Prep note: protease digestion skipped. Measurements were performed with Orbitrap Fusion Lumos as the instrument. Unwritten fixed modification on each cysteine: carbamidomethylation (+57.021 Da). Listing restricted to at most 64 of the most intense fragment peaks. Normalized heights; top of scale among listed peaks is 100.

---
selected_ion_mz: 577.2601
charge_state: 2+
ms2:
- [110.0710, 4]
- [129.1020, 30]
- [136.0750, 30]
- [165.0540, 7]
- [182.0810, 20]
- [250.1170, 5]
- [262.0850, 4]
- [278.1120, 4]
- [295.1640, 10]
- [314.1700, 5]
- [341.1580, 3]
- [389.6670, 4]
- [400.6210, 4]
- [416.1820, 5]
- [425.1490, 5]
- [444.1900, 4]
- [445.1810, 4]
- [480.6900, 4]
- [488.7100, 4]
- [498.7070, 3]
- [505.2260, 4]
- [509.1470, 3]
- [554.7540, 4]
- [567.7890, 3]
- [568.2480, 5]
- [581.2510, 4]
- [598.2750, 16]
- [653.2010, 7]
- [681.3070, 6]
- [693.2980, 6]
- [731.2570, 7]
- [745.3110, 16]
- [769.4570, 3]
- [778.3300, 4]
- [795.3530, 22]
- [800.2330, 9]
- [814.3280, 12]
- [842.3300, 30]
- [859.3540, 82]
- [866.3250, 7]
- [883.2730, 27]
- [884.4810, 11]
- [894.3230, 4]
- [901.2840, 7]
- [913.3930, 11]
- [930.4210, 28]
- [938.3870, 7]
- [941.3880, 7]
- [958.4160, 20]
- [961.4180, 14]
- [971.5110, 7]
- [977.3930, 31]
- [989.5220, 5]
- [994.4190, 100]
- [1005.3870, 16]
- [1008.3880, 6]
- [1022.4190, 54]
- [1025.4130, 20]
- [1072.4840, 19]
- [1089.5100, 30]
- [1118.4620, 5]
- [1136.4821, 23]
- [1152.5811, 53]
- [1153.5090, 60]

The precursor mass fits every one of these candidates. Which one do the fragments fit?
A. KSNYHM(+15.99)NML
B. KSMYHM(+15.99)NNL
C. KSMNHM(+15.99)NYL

Candidate C. Count the b and y ions that match: 3 for A, 3 for B and 8 for C.

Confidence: very strong
Peak labels:
110.07: H immonium
136.08: Y immonium
295.16: y2
425.15: int(M(+15.99)NY)
444.19: b4-17
568.25: precursor-18^2+
581.25: b5-17
598.28: b5
693.30: y5
745.31: b6
795.35: b7-64
842.33: b7-17
859.35: b7
938.39: y7
958.42: b8-64
961.42: y8-64
994.42: a8
1005.39: b8-17
1008.39: y8-17
1022.42: b8
1025.41: y8
1153.51: precursor